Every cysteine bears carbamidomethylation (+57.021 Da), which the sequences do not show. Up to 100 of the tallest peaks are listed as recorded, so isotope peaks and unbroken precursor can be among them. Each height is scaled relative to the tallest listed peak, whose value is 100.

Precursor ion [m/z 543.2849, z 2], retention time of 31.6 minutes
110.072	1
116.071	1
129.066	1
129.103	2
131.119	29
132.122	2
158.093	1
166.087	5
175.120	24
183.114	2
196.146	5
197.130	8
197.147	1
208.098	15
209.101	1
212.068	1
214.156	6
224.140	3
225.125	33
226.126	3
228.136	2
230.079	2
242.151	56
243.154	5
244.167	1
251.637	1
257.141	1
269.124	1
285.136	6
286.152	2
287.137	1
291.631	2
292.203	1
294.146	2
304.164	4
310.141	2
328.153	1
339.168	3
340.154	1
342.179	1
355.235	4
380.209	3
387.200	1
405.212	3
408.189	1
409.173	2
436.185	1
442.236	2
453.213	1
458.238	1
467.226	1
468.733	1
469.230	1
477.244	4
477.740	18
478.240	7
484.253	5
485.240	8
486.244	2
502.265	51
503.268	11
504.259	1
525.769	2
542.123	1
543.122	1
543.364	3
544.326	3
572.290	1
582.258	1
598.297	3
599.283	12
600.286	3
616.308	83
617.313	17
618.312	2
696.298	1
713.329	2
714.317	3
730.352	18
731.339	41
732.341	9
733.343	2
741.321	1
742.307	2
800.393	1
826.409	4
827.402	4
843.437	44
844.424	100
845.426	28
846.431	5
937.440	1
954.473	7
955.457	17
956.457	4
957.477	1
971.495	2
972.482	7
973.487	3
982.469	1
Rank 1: IQLN[+0.9840]NPTER - confident
Chemical formula: C45H76N14O17
Monoisotopic mass: 1084.5513 Da
Precursor error: +3.6 ppm
Bond coverage: 8 of 8
Species: Homo sapiens
Neutral mass: 1084.555 Da
Stretches of unproven order: none
Fragment annotation:
158.093: y1-NH3
175.120: y1
214.156: a2
224.140: b2-H2O
225.125: b2-NH3
226.126: b2-NH3 M+1
230.079: internal N[+0.9840]N
242.151: b2
243.154: b2 M+1
251.637: y4²⁺
286.152: y2-H2O
287.137: y2-NH3
304.164: y2
310.141: internal PTE-H2O
328.153: internal PTE
355.235: b3
387.200: y3-H2O
405.212: y3
477.740: y8-H2O²⁺
478.240: y8-H2O²⁺ M+1
484.253: y4-H2O
485.240: y4-NH3
486.244: y4-NH3 M+1
502.265: y4
503.268: y4 M+1
598.297: y5-H2O
599.283: y5-NH3
600.286: y5-NH3 M+1
616.308: y5
617.313: y5 M+1
618.312: y5 M+2
713.329: y6-H2O
731.339: y6
732.341: y6 M+1
733.343: y6 M+2
826.409: y7-H2O
827.402: y7-NH3
844.424: y7
845.426: y7 M+1
846.431: y7 M+2
954.473: y8-H2O
955.457: y8-NH3
956.457: y8-NH3 M+1
972.482: y8
973.487: y8 M+1

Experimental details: organism=Homo sapiens. Protease used: trypsin. Spectra were acquired by HCD fragmentation.